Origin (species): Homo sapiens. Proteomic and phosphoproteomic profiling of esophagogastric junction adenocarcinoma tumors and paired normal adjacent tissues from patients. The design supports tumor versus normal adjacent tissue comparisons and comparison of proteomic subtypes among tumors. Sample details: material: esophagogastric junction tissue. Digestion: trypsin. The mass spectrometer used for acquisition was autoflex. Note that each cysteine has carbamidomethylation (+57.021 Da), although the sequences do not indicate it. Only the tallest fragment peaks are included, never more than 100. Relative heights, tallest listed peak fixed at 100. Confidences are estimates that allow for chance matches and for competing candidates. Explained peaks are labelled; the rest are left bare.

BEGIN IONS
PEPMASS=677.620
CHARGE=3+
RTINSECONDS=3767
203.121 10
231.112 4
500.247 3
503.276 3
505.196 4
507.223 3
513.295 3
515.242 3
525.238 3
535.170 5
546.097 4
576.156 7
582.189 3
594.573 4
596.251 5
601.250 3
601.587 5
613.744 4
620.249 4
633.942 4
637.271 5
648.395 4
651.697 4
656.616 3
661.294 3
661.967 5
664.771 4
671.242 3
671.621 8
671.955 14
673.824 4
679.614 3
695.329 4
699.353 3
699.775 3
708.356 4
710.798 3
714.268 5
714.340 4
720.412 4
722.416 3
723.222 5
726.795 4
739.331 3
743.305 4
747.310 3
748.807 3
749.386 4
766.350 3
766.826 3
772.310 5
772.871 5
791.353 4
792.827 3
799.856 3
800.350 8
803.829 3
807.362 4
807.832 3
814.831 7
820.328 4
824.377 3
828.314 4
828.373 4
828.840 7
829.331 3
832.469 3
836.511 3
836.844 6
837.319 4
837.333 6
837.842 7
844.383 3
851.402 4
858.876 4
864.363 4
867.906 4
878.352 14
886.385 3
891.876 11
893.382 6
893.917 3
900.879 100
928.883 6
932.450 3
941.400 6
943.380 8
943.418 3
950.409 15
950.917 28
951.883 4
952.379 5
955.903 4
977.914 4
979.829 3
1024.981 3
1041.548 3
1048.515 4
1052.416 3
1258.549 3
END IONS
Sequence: unassigned
Neutral mass: 2029.838 Da